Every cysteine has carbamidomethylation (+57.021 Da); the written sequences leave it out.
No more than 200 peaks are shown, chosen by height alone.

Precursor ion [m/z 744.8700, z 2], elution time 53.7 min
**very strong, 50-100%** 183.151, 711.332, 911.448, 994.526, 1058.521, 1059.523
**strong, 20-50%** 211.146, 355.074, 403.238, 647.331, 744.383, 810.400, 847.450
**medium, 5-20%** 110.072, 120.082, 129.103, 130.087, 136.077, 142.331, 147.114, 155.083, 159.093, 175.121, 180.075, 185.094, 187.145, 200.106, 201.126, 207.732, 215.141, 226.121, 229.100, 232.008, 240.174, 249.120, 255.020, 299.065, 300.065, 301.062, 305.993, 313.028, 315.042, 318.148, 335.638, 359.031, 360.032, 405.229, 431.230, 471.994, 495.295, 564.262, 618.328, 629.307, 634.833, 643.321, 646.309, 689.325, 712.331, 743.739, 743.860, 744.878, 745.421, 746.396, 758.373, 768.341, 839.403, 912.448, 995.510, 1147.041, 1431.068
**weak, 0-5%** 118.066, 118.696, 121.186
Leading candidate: YGPIFTVFAM(ox)GNR
Chance of being right: 99%
Elemental formula: C69H101N17O18S; Calculated monoisotopic mass: 1487.7231 Da; Explained intensity: 48%; From protein: 24-hydroxycholesterol 7-alpha-hydroxylase (CYP39A1, Q9NYL5); Organism: Homo sapiens; Observed mass: 1487.725 Da
Ion assignments: 120.082 is F immonium | 136.077 is Y immonium | 175.121 is y1 | 318.148 is b3 | 403.238 is a4 | 431.230 is b4 | 564.262 is y5 | 634.833 is y11(2+) | 647.331 is y6-CH4SO | 711.332 is y6 | 712.331 is y6 13C | 744.878 is precursor(2+) | 810.400 is y7 | 847.450 is y8-CH4SO | 911.448 is y8 | 912.448 is y8 13C | 994.526 is y9-CH4SO | 1058.521 is y9 | 1059.523 is y9 13C

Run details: The sample was sourced from Homo sapiens. Peptides were generated by digestion with trypsin. Fragmentation used: HCD.